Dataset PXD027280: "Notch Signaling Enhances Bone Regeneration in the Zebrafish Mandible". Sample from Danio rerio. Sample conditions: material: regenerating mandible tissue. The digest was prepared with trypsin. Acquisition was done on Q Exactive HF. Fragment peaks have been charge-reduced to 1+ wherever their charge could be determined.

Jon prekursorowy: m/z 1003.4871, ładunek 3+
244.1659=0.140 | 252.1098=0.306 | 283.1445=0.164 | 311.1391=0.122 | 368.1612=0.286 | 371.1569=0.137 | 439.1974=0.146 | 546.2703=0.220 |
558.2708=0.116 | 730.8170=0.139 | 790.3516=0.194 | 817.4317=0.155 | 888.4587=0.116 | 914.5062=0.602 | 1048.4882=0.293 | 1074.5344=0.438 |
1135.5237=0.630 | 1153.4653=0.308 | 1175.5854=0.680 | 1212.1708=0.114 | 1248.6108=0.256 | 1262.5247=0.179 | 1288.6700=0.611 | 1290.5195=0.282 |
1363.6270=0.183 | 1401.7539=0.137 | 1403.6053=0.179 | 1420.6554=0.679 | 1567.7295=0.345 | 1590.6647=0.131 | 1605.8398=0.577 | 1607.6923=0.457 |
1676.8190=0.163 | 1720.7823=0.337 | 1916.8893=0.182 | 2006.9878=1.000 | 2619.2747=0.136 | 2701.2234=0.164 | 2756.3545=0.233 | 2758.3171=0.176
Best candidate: HNHGFMWNEHLGFILTC(cam)PSNLGTGLR
Probability correct: 90%
Formula: C134H198N40O36S2; Theoretical neutral mass: 3007.4334 Da; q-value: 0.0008; From protein: creatine kinase (ckmb, A8E5L0); Position in protein: 266-291; Order taken from the database: H1-N2, H3-E9, P18-R26
Marked peaks:
b2+ 252.1098
b3-H2O+ 371.1569
b12++ 730.8170
y9+ 914.5062
y10+ 1074.5344
b9+ 1153.4653
y11+ 1175.5854
a10+ 1262.5247
y12+ 1288.6700
b10+ 1290.5195
y13+ 1401.7539
b11+ 1403.6053
b13-NH3+ 1590.6647
y15+ 1605.8398
b13+ 1607.6923
b14+ 1720.7823
b16-H2O+ 1916.8893